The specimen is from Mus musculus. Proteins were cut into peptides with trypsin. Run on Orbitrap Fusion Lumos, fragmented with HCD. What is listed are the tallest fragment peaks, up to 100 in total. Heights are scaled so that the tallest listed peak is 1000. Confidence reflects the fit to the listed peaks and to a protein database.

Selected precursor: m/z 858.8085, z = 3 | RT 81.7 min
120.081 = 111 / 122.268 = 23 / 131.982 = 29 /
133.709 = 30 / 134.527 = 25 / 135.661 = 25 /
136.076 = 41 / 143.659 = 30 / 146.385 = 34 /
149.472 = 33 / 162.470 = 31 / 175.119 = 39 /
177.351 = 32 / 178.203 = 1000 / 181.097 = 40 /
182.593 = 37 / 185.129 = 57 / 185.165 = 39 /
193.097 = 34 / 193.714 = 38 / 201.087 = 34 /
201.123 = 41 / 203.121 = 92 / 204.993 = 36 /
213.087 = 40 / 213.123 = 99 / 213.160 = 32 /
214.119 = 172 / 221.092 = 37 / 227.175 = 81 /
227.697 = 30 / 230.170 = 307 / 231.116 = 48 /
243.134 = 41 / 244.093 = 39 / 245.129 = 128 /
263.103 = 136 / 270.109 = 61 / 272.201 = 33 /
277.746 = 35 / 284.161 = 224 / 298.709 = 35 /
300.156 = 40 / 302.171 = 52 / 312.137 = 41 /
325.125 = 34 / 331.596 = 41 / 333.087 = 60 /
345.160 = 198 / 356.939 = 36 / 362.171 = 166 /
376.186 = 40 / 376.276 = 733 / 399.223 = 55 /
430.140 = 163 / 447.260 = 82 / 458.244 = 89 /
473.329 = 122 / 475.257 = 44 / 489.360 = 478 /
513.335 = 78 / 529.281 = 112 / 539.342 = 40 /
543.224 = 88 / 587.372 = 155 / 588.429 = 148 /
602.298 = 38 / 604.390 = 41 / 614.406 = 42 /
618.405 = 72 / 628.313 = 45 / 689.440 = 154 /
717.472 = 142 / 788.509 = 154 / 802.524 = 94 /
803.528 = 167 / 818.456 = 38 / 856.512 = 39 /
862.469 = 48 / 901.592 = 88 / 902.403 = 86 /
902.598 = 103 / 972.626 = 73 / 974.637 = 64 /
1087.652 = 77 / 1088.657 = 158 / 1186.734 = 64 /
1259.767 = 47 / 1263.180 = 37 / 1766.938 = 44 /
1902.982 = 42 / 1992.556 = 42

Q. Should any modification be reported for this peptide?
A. Yes. Reportable: carbamidomethylation on C12 and a TMT 6/10/11-plex tag on K21.

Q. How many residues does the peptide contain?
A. 21 residues long.

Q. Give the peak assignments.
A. 376.276 y1; 489.360 y2; 588.429 y3; 717.472 y4; 788.509 y5; 901.592 y6; 1186.734 y9; 263.103 b2; 362.171 b3; 475.257 b4; 447.260 a4; 300.156 int(LAD); 333.087 int(C(cam)GD); 399.223 int(GDLL); 430.140 int(PC(cam)GD); 543.224 int(PC(cam)GDL); 120.081 F immonium; 230.170 whole tag

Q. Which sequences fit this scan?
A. FDVILADPFIPC(cam)GDLLAEVLK(tmt) (confidence 99%)

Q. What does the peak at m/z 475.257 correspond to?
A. mz=475.257; ion=b4; description=the first 4 residues (FDVI), charge 1+